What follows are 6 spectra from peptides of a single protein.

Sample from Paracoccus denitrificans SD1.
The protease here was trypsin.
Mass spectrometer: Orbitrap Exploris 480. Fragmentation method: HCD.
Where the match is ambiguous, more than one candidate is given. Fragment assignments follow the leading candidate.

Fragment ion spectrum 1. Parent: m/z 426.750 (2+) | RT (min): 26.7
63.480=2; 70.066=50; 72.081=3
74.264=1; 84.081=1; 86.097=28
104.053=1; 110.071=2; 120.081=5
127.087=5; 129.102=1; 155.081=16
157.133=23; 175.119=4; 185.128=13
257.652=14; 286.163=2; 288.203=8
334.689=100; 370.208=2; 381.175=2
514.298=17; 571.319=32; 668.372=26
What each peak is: {"175.12": "y1", "288.20": "y2", "514.30": "y4", "257.65": "y4^2+", "571.32": "y5", "286.16": "y5^2+", "668.37": "y6", "334.69": "y6^2+", "370.21": "y7^2+", "185.13": "b2", "157.13": "a2", "127.09": "int PG-28", "155.08": "int PG", "381.18": "int PGPE", "70.07": "P immonium", "86.10": "L/I immonium"}
Best candidate: LAPGPELR
Estimated probability: 0.99

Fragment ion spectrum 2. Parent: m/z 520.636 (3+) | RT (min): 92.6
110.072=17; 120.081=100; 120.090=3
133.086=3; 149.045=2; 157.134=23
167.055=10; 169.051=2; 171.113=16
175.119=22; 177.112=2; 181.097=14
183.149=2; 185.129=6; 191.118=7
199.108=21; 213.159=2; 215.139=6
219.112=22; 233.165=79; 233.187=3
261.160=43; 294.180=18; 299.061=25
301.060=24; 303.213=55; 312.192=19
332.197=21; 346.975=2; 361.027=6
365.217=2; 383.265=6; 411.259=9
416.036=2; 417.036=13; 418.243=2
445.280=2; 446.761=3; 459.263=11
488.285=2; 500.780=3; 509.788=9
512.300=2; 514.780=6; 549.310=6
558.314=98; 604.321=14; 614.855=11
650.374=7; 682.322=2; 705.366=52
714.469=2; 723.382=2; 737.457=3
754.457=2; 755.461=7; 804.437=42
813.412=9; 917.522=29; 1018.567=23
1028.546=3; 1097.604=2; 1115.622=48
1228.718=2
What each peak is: {"175.12": "y1", "303.21": "y2", "418.24": "y3", "604.32": "y4", "705.37": "y5", "804.44": "y6", "917.52": "y7", "459.26": "y7^2+", "1018.57": "y8", "509.79": "y8^2+", "1115.62": "y9", "558.31": "y9^2+", "614.86": "y10^2+", "650.37": "y11^2+", "261.16": "b2", "332.20": "b3", "445.28": "b4", "500.78": "y8-18^2+", "1097.60": "y9-18", "549.31": "y9-18^2+", "233.17": "a2", "157.13": "int AL-28", "171.11": "int PT-28", "181.10": "int PT-18", "185.13": "int AL", "191.12": "int FA-28", "199.11": "int PT", "213.16": "int LV", "215.14": "int TL", "219.11": "int FA", "294.18": "int LPT-18", "312.19": "int LPT", "411.26": "int PTLV", "120.08": "F immonium"}
Best candidate: LFALPTLVTWDKR
Estimated probability: 0.99

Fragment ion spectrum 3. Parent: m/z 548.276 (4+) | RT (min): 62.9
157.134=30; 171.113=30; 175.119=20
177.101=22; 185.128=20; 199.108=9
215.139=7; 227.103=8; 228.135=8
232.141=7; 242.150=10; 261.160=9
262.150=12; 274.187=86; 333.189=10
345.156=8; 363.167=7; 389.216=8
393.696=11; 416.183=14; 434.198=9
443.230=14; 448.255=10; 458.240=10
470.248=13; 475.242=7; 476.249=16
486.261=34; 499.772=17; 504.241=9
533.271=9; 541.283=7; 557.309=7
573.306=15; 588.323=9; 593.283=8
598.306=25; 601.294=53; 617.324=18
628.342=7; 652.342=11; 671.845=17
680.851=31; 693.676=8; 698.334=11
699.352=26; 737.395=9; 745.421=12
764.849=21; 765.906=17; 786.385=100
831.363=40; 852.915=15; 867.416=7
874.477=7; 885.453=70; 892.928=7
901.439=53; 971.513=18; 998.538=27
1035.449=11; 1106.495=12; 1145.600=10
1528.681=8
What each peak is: {"175.12": "y1", "274.19": "y2", "504.24": "y4", "617.32": "y5", "745.42": "y6", "971.51": "y8", "486.26": "y8^2+", "852.92": "y14^2+", "185.13": "b2", "242.15": "b3", "389.22": "b4", "901.44": "b16^2+", "601.29": "b16^3+", "892.93": "b16-17^2+", "157.13": "a2", "698.33": "int PEKLDD"}
Best candidate: IAGFPEGERFDPEKLDDVR
Estimated probability: 0.99
Apparently also in the isolation window: LGLGGTFLVSTGAHTGR (3+, m/z 548.63): b2 171.11, y2 232.14, y3 333.19, y4 470.25, y5 541.28, y6 598.31, y7 699.35, y8 786.39, y9 885.45, y10 998.54, y11 1145.60

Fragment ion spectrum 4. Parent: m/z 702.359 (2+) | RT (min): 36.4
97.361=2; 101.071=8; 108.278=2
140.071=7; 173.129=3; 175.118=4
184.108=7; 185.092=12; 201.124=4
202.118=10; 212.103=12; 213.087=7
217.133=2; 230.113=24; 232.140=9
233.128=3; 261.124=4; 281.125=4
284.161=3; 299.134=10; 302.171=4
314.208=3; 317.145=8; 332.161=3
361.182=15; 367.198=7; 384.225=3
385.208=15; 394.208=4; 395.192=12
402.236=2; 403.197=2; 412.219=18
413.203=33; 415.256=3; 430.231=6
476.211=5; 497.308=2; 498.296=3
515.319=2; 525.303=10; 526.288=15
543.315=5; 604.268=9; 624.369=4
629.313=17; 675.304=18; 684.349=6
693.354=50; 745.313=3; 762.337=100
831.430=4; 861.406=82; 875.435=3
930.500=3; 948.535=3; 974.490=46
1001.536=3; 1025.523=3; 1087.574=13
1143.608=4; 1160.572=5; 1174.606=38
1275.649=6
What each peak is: {"175.12": "y1", "232.14": "y2", "361.18": "y3", "476.21": "y4", "604.27": "y5", "675.30": "y6", "762.34": "y7", "861.41": "y8", "974.49": "y9", "1087.57": "y10", "1174.61": "y11", "1275.65": "y12", "230.11": "b2", "317.15": "b3", "430.23": "b4", "543.32": "b5", "745.31": "y7-17", "212.10": "b2-18", "213.09": "b2-17", "299.13": "b3-18", "412.22": "b4-18", "413.20": "b4-17", "525.30": "b5-18", "526.29": "b5-17", "624.37": "b6-18", "1025.52": "b10-18", "101.07": "a1", "202.12": "a2", "402.24": "a4", "515.32": "a5", "693.35": "p-18^2+", "173.13": "int SL-28", "201.12": "int SL", "284.16": "int TSL-18", "302.17": "int TSL", "314.21": "int SLL", "415.26": "int TSLL"}
Best candidate: QTSLLVSAQDEGR
Estimated probability: 0.99

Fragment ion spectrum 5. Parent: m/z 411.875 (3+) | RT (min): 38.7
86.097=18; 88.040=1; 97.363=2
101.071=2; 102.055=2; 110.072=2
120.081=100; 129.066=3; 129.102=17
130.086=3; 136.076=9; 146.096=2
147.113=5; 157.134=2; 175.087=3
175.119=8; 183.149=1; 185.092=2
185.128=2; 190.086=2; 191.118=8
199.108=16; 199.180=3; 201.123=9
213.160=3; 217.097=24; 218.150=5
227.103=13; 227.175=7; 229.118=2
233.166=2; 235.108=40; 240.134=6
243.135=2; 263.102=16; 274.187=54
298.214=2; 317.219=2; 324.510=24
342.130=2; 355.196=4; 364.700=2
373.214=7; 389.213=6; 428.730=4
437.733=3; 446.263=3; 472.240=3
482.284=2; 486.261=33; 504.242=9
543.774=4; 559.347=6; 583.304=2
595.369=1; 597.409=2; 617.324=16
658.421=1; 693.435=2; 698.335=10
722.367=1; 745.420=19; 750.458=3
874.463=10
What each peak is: {"175.12": "y1", "274.19": "y2", "389.21": "y3", "504.24": "y4", "617.32": "y5", "745.42": "y6", "373.21": "y6^2+", "874.46": "y7", "437.73": "y7^2+", "486.26": "y8^2+", "324.51": "y8^3+", "543.77": "y9^2+", "263.10": "b2", "364.70": "y6-17^2+", "428.73": "y7-18^2+", "235.11": "a2", "199.11": "int PE-28", "201.12": "int LD-28", "227.10": "int PE", "229.12": "int LD", "342.13": "int DPE", "355.20": "int PEK", "472.24": "int KLDD", "583.30": "int PEKLD", "698.34": "int PEKLDD", "86.10": "L/I immonium", "88.04": "D immonium", "102.06": "E immonium", "120.08": "F immonium"}
Best candidate: FDPEKLDDVR
Estimated probability: 0.99

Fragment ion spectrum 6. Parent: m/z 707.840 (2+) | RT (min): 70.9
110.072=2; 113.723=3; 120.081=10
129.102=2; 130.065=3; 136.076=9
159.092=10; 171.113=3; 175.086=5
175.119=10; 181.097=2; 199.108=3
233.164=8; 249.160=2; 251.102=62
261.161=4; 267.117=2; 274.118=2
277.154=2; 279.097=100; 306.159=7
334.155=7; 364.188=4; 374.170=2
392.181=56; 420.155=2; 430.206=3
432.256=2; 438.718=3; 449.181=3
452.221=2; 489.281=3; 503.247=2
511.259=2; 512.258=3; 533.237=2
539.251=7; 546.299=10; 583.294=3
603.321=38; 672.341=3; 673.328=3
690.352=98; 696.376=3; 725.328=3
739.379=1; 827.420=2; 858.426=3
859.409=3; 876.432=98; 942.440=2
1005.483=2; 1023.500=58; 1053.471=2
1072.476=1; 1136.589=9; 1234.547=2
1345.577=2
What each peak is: {"175.12": "y1", "432.26": "y4", "489.28": "y5", "546.30": "y6", "603.32": "y7", "690.35": "y8", "876.43": "y9", "438.72": "y9^2+", "1023.50": "y10", "512.26": "y10^2+", "1136.59": "y11", "279.10": "b2", "392.18": "b3", "539.25": "b4", "725.33": "b5", "672.34": "y8-18", "673.33": "y8-17", "858.43": "y9-18", "859.41": "y9-17", "430.21": "y9-17^2+", "1005.48": "y10-18", "503.25": "y10-18^2+", "374.17": "b3-18", "251.10": "a2", "364.19": "a3", "511.26": "a4", "233.16": "int LF-28", "249.16": "int YL-28", "261.16": "int LF", "274.12": "int WS", "277.15": "int YL", "306.16": "int FW-28", "334.16": "int FW", "120.08": "F immonium", "136.08": "Y immonium", "159.09": "W immonium"}
Best candidate: DYLFWSGGGGTVR
Estimated probability: 0.99

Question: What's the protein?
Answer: Surface antigen (D15) (Pden_2679, A1B5H2).

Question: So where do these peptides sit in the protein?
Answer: QTSLLVSAQDEGR (68-80), LAPGPELR (217-224), IAGFPEGERFDPEKLDDVR (244-262), FDPEKLDDVR (253-262), LFALPTLVTWDKR (424-436), DYLFWSGGGGTVR (506-518).

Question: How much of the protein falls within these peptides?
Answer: 66 of the 627 residues, or 11%.